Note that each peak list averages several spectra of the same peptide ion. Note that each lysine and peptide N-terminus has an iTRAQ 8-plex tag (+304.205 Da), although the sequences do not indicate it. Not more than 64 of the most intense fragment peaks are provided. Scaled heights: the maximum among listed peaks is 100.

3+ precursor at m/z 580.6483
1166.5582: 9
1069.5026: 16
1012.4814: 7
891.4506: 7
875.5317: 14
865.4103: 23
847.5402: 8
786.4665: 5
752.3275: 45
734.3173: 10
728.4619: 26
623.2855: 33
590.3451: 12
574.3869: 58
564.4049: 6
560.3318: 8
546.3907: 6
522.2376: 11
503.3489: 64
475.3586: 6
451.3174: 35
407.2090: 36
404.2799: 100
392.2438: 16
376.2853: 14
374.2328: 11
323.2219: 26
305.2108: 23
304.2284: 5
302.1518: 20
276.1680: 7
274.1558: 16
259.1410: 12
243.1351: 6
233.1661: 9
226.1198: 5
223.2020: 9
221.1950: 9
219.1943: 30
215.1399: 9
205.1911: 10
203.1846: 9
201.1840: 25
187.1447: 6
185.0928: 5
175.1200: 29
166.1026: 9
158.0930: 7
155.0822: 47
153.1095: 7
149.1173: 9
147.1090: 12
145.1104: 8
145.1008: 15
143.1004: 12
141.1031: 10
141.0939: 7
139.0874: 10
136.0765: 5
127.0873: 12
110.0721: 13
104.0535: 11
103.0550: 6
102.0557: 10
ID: VVAPGFIETDMTR
Confidence: 99%
Modified residues: only the fixed ones
Intensity explained: 64%
Backbone bonds with an ion: 12 of 12
Organism: Escherichia coli
Matched peaks: E immonium 102.06, M immonium 104.05, int. PG-28 127.09, int. PG 155.08, y1-17 158.09, y1 175.12, int. IE-28 215.14, int. APG 226.12, int. IE 243.14, y2-17 259.14, y2 276.17, int. PGF 302.15, tag ion 305.21, a1 376.29, b1 404.28, y3 407.21, a2 475.36, b2 503.35, y4 522.24, a3 546.39, b3 574.39, y5 623.29, b5 728.46, y6-18 734.32, y6 752.33, a6 847.54, y7 865.41, b6 875.53, y8 1012.48, y9 1069.50, y10 1166.56

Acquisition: Biological source: Escherichia coli. Ion dissociation was performed by HCD.